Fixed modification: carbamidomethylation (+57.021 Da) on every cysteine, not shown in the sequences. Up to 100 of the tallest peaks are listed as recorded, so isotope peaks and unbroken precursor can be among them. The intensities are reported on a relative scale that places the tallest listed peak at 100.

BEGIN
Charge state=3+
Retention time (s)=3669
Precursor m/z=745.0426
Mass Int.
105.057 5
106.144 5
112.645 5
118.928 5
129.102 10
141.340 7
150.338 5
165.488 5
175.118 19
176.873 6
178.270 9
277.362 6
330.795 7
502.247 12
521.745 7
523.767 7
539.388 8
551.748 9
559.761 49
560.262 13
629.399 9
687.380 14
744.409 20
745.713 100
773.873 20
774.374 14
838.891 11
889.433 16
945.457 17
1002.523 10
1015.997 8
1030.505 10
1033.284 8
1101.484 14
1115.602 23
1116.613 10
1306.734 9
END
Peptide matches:
* FRNNRWEDILSDEVNVAR	0.90
Formula: C96H149N31O31
Theoretical neutral mass: 2232.1036 Da
Mass error: +1.1 ppm
Share of listed intensity explained: 42%
Cleavages seen: 6 of 17
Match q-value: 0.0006
Protein match: Cartilage acidic protein 1 (CRTAC1, Q9NQ79)
Residues: 152-169
Taxon: Homo sapiens
Residues whose order the peaks leave open: F1-E7, S11-D12, E13-A17
Interpreted peaks:
mz,ion
175.118,y1
502.247,b7++
559.761,b8++
560.262,b8++ isotope
687.380,y6
773.873,b12++
774.374,b12++ isotope
889.433,y8
1002.523,y9
1101.484,b8-NH3
1115.602,y10
1116.613,y10 isotope

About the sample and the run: organism=Homo sapiens. Proteolysis was carried out with trypsin. Source instrument: Orbitrap Fusion Lumos.